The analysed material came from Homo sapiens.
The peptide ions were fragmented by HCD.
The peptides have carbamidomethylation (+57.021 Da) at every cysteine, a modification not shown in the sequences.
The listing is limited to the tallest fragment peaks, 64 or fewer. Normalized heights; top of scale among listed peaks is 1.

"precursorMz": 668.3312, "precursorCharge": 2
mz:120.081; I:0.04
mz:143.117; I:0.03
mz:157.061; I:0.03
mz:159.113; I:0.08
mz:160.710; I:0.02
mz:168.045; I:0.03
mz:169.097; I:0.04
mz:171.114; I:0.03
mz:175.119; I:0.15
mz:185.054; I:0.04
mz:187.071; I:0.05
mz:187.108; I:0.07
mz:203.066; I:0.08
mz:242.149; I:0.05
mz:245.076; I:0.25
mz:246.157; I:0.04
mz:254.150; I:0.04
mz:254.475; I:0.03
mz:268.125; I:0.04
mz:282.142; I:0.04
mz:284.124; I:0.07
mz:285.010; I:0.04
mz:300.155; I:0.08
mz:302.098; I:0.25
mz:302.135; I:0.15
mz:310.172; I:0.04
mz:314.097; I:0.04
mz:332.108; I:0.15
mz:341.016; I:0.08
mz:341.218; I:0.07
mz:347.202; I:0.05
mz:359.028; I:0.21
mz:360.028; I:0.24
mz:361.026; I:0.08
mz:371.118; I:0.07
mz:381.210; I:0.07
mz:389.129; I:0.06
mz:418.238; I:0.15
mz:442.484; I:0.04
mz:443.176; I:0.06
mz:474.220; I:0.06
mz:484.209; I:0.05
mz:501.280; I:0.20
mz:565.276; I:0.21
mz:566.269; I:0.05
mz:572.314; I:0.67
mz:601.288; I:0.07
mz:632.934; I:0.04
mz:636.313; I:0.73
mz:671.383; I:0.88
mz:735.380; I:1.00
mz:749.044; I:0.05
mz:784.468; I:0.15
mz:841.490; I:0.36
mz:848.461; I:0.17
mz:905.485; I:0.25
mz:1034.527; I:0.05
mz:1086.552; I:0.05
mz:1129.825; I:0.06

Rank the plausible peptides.
1. VSDEGIVAM(ox)ATAR, confident

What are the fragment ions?
  175.119 y1
  246.157 y2
  347.202 y3
  418.238 y4
  565.276 y5
  636.313 y6
  735.380 y7
  848.461 y8
  905.485 y9
  1034.527 y10
  187.108 b2
  302.135 b3
  601.288 b6
  501.280 y5-CH4SO
  572.314 y6-CH4SO
  671.383 y7-CH4SO
  784.468 y8-CH4SO
  841.490 y9-CH4SO
  566.269 y11-H2O++
  169.097 b2-H2O
  284.124 b3-H2O
  159.113 a2
  143.117 internal GI-CO
  171.114 internal GI
  185.054 internal SD-H2O
  187.071 internal EG
  203.066 internal SD
  245.076 internal DE
  300.155 internal EGI
  302.098 internal DEG
  314.097 internal SDE-H2O
  332.108 internal SDE
  341.218 internal GIVA
  389.129 internal SDEG

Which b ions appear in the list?
b2, b3 and b6.

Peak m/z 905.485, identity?
The annotation at m/z 905.485 is y9, which stands for the last 9 residues (GIVAMATAR), charge 1+.

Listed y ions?
y1, y2, y3, y4, y5, y6, y7, y8, y9 and y10.